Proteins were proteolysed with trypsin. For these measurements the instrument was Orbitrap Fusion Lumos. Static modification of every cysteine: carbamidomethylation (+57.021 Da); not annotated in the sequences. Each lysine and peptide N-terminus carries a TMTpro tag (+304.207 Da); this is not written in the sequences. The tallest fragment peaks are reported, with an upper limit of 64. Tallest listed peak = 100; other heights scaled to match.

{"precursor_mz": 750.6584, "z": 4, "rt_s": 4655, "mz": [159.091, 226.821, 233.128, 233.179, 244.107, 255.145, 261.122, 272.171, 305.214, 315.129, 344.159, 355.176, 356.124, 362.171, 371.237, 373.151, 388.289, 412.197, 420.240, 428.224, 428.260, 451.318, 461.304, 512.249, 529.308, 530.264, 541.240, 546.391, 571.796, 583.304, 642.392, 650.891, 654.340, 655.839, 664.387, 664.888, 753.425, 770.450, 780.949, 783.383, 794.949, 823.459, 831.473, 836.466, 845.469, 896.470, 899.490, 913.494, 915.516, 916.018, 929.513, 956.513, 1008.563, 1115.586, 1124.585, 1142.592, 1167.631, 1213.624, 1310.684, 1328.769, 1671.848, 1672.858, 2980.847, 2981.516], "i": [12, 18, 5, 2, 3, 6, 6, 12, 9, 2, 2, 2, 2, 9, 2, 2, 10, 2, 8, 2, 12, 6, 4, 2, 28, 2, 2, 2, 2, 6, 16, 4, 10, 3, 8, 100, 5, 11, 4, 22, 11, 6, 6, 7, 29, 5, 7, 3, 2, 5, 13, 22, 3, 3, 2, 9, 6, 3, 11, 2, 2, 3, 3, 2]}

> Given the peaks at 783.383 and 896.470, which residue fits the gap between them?
They sit 113.087 apart, and that matches leucine or isoleucine (L/I) (residue mass 113.084).

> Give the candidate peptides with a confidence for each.
DYAEIKPYTPAWGEQITGVPR
Confidence: secure, 99%

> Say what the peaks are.
272.17	y2 +PR
371.24	y3 +V
428.26	y4 +G
529.31	y5 +T
642.39	y6 +I
770.45	y7 +Q
899.49	y8 +E
956.51	y9 +G
1142.59	y10 +W
571.80	y10(2+)
1213.62	y11 +A
1310.68	y12 +P
655.84	y12(2+)
1671.85	y15 +PYT
420.24	b1 +D
583.30	b2 +Y
654.34	b3 +A
783.38	b4 +E
896.47	b5 +I
1328.77	b6 +K
664.89	b6(2+)
794.95	b8(2+) +PY
845.47	b9(2+) +T
929.51	b11(2+) +PA
1115.59	b14(2+) +WGE
255.15	y2-NH3
753.43	y7-NH3
1124.59	y10-H2O
836.47	b9-H2O(2+)
233.13	internal PY-CO
244.11	internal WG
261.12	internal PY
315.13	internal GEQ
344.16	internal PYT-H2O
355.18	internal PAW
362.17	internal PYT
373.15	internal WGE
412.20	internal PAWG
530.26	internal PYTPA
541.24	internal PAWGE
546.39	internal IK
159.09	immonium W
305.21	whole tag
1672.86	y15+i

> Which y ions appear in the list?
y2, y3, y4, y5, y6, y7, y8, y9, y10, y11, y12 and y15.

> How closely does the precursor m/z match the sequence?
The calculated m/z is 750.6585, so the error is -0.2 ppm.

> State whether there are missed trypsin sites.
It has none.